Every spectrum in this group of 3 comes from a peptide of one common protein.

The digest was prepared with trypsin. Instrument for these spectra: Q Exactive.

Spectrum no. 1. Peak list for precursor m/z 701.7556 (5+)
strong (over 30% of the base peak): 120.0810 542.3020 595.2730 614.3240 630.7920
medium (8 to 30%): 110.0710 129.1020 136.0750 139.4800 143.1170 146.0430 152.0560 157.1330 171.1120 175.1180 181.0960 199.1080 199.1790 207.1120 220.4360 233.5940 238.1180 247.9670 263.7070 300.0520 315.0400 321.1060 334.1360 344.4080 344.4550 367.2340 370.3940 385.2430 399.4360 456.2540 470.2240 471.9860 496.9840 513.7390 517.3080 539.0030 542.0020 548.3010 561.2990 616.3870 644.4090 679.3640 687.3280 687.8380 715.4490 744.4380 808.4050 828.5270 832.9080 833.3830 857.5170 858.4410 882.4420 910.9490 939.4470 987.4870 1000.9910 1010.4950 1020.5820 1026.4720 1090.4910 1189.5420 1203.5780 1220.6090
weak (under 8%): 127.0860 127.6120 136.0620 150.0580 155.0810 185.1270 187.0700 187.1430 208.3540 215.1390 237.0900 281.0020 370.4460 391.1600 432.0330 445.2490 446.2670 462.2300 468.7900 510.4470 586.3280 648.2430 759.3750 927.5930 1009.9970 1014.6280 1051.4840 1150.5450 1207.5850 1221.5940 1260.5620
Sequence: RAVEGTPFECLKDAFVGPTLIAYSMEHPGAAAR 99%
Assigned peaks:
  175.1180 y1
  445.2490 y5
  542.3020 y6
  679.3640 y7
  808.4050 y8
  939.4470 y9
  470.2240 y9^2
  1026.4720 y10
  513.7390 y10^2
  1189.5420 y11
  595.2730 y11^2
  1260.5620 y12
  630.7920 y12^2
  687.3280 y13^2
  456.2540 b4
  614.3240 b6
  858.4410 b8
  987.4870 b9
  1090.4910 b10
  1203.5780 b11
  759.3750 b14^2
  832.9080 b15^2
  882.4420 b16^2
  910.9490 b17^2
  1009.9970 b19^2
  1000.9910 b19-18^2
  586.3280 a6
  127.0860 int(GP-28)
  143.1170 int(AV-28)
  155.0810 int(GP)
  157.1330 int(IA-28)
  171.1120 int(AV)
  181.0960 int(TP-18)
  185.1270 int(IA)
  187.0700 int(EG)
  187.1430 int(TL-28)
  199.1080 int(TP)
  215.1390 int(TL)
  334.1360 int(DAF)
  462.2300 int(KDAF)
  110.0710 immonium H
  120.0810 immonium F
  136.0750 immonium Y
  1010.4950 b19^2 iso1

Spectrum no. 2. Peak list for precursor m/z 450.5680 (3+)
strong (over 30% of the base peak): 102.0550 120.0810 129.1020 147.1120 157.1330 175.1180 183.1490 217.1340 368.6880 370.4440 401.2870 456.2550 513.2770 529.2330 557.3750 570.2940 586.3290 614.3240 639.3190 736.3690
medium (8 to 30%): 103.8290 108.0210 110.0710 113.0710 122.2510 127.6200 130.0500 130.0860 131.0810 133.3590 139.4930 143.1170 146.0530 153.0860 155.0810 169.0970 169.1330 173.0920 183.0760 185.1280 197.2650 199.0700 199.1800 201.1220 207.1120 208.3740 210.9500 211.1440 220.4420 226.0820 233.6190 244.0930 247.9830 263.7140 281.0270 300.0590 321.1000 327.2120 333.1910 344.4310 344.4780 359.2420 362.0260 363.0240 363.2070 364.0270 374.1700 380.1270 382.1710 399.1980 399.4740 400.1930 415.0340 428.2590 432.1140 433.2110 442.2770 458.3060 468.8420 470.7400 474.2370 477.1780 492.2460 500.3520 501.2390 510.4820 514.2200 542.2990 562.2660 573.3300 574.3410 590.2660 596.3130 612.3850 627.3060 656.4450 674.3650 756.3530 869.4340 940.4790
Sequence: RAVEGTPFECLK 99%
Assigned peaks:
  147.1120 y1
  363.2070 y3
  492.2460 y4
  639.3190 y5
  736.3690 y6
  368.6880 y6^2
  327.2120 b3
  456.2550 b4
  513.2770 b5
  614.3240 b6
  129.1020 y1-18
  130.0860 y1-17
  474.2370 y4-18
  596.3130 b6-18
  428.2590 a4
  586.3290 a6
  374.1700 int(PFE)
  380.1270 int(FEC)
  477.1780 int(PFEC)
  590.2660 int(PFECL)
  102.0550 immonium E
  120.0810 immonium F

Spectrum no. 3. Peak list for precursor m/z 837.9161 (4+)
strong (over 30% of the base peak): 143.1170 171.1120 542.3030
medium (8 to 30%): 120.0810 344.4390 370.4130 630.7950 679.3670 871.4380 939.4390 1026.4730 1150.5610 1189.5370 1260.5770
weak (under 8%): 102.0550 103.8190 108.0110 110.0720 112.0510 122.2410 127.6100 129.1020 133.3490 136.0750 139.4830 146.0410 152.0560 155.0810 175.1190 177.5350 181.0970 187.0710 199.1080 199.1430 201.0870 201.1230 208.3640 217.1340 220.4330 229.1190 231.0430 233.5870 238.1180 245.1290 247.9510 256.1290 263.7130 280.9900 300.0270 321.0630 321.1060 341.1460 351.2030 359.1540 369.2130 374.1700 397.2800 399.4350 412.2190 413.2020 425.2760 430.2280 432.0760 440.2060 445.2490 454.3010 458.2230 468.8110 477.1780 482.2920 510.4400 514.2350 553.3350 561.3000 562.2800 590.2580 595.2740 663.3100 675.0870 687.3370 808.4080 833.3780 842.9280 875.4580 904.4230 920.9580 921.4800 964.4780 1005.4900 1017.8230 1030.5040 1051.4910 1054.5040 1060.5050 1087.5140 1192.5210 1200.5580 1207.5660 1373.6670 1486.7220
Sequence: AVEGTPFECLKDAFVGPTLIAYSMEHPGAAAR 99%
Assigned peaks:
  175.1190 y1
  445.2490 y5
  542.3030 y6
  679.3670 y7
  808.4080 y8
  939.4390 y9
  1026.4730 y10
  1189.5370 y11
  595.2740 y11^2
  1260.5770 y12
  630.7950 y12^2
  1373.6670 y13
  687.3370 y13^2
  1486.7220 y14
  842.9280 y16^2
  562.2800 y16^3
  871.4380 y17^2
  920.9580 y18^2
  964.4780 y27^3
  171.1120 b2
  458.2230 b5
  440.2060 b5-18
  143.1170 a2
  430.2280 a5
  155.0810 int(GP)
  181.0970 int(TP-18)
  187.0710 int(EG)
  199.1080 int(TP)
  201.1230 int(VE-28)
  217.1340 int(PF-28)
  229.1190 int(VE)
  238.1180 int(GTP-18)
  245.1290 int(PF)
  256.1290 int(GTP)
  369.2130 int(GPTL)
  374.1700 int(PFE)
  425.2760 int(PTLI)
  477.1780 int(PFEC)
  102.0550 immonium E
  110.0720 immonium H
  120.0810 immonium F
  136.0750 immonium Y

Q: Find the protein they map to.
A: Large ribosomal subunit protein uL10 (rplJ, P0A7J5, Escherichia coli).

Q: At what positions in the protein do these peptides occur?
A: RAVEGTPFECLK (62-73), RAVEGTPFECLKDAFVGPTLIAYSMEHPGAAAR (62-94), AVEGTPFECLKDAFVGPTLIAYSMEHPGAAAR (63-94).

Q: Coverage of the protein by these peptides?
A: 33 of 165 residues; coverage 20%.